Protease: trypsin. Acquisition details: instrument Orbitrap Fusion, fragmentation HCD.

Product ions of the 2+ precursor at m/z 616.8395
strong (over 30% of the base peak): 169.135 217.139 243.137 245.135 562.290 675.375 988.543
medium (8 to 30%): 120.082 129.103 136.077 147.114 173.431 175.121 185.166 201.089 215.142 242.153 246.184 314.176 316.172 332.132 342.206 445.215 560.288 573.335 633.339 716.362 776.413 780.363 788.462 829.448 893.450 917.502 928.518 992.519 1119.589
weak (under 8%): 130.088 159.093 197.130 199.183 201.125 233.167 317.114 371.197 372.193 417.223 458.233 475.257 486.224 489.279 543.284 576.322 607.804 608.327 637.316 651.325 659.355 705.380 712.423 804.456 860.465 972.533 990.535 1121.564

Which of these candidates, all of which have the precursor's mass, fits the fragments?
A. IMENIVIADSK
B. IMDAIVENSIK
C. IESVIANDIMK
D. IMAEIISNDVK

Option D. Matched b and y ions: 5 for A, 5 for B, 5 for C and 12 for D.

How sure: high
Fragment matches:
147.114: y1+
246.184: y2+
475.257: y4+
562.290: y5+
675.375: y6+
788.462: y7+
917.502: y8+
988.543: y9+
1119.589: y10+
245.135: b2+
316.172: b3+
445.215: b4+
129.103: y1-H2O+
130.088: y1-NH3+
458.233: y4-NH3+
217.139: a2+
417.223: a4+
608.327: parent-NH3++
201.089: int AE
201.125: int IS
314.176: int AEI
317.114: int SND
332.132: int MAE
Probably co-isolated: IEVIEIM(+15.99)TDR, charge 2, m/z 617.83; its peaks: y1+ 175.121, b2+ 243.137, b3+ 342.206, y5+ 651.325, y6+ 780.363, y7+ 893.450, y8+ 992.519, y9+ 1121.564